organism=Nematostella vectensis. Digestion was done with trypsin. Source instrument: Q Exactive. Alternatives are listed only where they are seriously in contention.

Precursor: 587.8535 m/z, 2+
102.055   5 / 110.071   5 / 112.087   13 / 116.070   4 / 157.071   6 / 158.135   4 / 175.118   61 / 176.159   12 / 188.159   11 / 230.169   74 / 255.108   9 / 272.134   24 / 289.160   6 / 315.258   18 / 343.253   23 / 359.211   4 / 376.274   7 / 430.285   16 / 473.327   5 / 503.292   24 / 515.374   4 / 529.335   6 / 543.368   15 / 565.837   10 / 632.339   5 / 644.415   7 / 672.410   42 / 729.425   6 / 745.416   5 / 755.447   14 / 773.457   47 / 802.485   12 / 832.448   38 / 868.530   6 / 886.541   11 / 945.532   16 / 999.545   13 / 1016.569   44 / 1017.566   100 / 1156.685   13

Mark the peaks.
102.055 -> imm E, 112.087 -> imm R-NH3, 175.118 -> y1+, 230.169 -> intact tag, 272.134 -> y2-NH3+, 289.160 -> y2+, 315.258 -> a1+, 343.253 -> b1+, 430.285 -> b2+, 503.292 -> y4+, 515.374 -> a3+, 543.368 -> b3+, 632.339 -> y5+, 644.415 -> a4+, 672.410 -> b4+, 745.416 -> y6+, 755.447 -> b5-H2O+, 773.457 -> b5+, 832.448 -> y7+, 868.530 -> b6-H2O+, 886.541 -> b6+

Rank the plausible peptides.
1. (+229.16)-LSLETINR (prob. 0.99)

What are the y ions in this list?
y1, y2, y4, y5, y6 and y7.

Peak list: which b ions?
b1, b2, b3, b4, b5 and b6.